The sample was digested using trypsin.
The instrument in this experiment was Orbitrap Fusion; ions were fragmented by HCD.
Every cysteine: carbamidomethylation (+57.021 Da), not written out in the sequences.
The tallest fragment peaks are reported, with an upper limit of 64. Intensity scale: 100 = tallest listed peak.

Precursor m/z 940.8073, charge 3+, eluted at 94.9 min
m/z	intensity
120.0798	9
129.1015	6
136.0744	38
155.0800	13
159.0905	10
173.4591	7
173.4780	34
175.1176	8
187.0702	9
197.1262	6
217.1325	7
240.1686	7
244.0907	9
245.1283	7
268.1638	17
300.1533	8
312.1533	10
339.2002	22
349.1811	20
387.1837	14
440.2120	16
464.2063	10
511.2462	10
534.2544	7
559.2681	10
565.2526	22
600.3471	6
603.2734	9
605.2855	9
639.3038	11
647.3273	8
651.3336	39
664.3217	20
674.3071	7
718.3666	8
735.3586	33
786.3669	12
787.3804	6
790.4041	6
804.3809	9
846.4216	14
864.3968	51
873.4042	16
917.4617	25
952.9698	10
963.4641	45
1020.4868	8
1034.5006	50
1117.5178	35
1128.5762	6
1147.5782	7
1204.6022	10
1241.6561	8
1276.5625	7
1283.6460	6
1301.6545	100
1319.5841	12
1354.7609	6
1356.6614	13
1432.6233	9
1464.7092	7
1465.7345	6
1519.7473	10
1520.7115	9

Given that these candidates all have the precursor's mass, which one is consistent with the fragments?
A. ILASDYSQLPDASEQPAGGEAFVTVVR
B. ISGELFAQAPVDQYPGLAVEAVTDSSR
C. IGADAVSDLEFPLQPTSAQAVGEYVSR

The peptide is ISGELFAQAPVDQYPGLAVEAVTDSSR (B). The b and y ions that match come to 1 for A, 21 for B and 2 for C.

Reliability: 0.99
Interpreted peaks:
175.1176	y(1)+
349.1811	y(3)+
464.2063	y(4)+
565.2526	y(5)+
664.3217	y(6)+
735.3586	y(7)+
864.3968	y(8)+
963.4641	y(9)+
1034.5006	y(10)+
1147.5782	y(11)+
1204.6022	y(12)+
1301.6545	y(13)+
651.3336	y(13)++
1464.7092	y(14)+
387.1837	b(4)+
647.3273	b(6)+
718.3666	b(7)+
846.4216	b(8)+
917.4617	b(9)+
1356.6614	b(13)+
1519.7473	b(14)+
1283.6460	y(13)-H2O+
155.0800	PG internal
187.0702	GE internal
197.1262	PV internal
244.0907	DQ internal
268.1638	APV internal
300.1533	GEL internal
312.1533	PVD internal
339.2002	PGLA internal
440.2120	PVDQ internal
603.2734	PVDQY internal
120.0798	Imm-F
136.0744	Imm-Y